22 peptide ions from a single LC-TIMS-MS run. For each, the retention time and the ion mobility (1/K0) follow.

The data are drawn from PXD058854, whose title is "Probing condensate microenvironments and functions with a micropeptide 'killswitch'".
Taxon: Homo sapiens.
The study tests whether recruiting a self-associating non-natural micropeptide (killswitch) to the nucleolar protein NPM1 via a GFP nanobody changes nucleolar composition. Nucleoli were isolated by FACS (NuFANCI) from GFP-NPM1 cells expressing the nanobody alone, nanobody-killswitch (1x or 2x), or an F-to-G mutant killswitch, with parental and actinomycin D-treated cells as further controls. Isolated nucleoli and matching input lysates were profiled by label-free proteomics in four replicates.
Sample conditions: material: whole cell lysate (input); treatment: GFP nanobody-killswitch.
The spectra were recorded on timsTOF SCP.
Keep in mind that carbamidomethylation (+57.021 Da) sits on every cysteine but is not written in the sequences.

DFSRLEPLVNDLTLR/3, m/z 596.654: 51.9 min, 1/K0 0.802
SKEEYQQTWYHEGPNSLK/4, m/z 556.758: 24.6 min, 1/K0 0.839
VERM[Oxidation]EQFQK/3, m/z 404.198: 14.8 min, 1/K0 0.704
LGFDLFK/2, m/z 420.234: 46.5 min, 1/K0 0.735
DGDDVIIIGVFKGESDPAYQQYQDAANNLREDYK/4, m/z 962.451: 50.6 min, 1/K0 1.107
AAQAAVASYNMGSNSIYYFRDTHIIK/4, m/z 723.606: 41.3 min, 1/K0 0.964
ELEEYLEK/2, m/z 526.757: 26.5 min, 1/K0 0.874
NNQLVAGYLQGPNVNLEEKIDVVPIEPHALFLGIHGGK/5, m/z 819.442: 55.1 min, 1/K0 1.042
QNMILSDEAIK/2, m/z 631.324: 31.6 min, 1/K0 0.935
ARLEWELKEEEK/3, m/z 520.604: 24.8 min, 1/K0 0.806
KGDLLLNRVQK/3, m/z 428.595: 19.7 min, 1/K0 0.754
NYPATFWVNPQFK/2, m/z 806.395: 46.0 min, 1/K0 1.039
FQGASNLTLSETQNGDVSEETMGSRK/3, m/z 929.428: 30.1 min, 1/K0 1.066
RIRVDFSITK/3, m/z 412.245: 27.9 min, 1/K0 0.731
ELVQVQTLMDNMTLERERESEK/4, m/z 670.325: 44.3 min, 1/K0 0.873
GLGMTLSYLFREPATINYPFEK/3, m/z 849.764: 59.0 min, 1/K0 0.953
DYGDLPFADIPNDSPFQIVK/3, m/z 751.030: 59.7 min, 1/K0 0.925
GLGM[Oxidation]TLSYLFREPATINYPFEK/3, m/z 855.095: 56.8 min, 1/K0 0.950
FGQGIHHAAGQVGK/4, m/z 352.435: 12.7 min, 1/K0 0.721
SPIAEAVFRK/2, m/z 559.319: 26.6 min, 1/K0 0.905
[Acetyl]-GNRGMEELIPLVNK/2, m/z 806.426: 45.8 min, 1/K0 1.059
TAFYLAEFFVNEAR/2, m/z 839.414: 59.8 min, 1/K0 1.110